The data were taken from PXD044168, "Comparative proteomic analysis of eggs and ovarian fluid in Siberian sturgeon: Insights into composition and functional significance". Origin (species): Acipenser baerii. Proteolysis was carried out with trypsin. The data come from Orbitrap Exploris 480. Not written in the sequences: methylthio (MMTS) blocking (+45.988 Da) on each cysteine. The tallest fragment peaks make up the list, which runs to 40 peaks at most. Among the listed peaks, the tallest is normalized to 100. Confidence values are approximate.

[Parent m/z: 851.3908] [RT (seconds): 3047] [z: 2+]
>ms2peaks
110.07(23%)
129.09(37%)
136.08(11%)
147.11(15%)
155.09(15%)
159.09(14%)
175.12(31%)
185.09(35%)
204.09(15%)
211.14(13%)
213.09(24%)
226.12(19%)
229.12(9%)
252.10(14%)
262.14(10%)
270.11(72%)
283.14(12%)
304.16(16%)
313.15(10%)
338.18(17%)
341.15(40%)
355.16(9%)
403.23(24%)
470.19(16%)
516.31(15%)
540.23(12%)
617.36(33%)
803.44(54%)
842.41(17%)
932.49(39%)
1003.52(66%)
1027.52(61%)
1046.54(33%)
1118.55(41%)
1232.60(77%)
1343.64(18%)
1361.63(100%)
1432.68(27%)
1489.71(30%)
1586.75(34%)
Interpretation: DPGAENDAEWTIVER (very strong, 99%)
Mods: none
Cleavages seen: 14 of 14
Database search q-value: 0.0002
Protein match: Reticulocalbin-2-like (RCN2, A0AAD8CWV6)
Position in protein: 224-238
Annotation: 159.09 (Imm-W), 175.12 (y1), 185.09 (a2), 213.09 (b2), 226.12 (PGA internal), 229.12 (VE internal), 252.10 (b3-H2O), 270.11 (b3), 304.16 (y2), 313.15 (a4), 341.15 (b4), 355.16 (PGAE internal), 403.23 (y3), 470.19 (b5), 516.31 (y4), 617.36 (y5), 803.44 (y6), 932.49 (y7), 1003.52 (y8), 1118.55 (y9), 1232.60 (y10), 1343.64 (y11-H2O), 1361.63 (y11), 1432.68 (y12), 1489.71 (y13), 1586.75 (y14)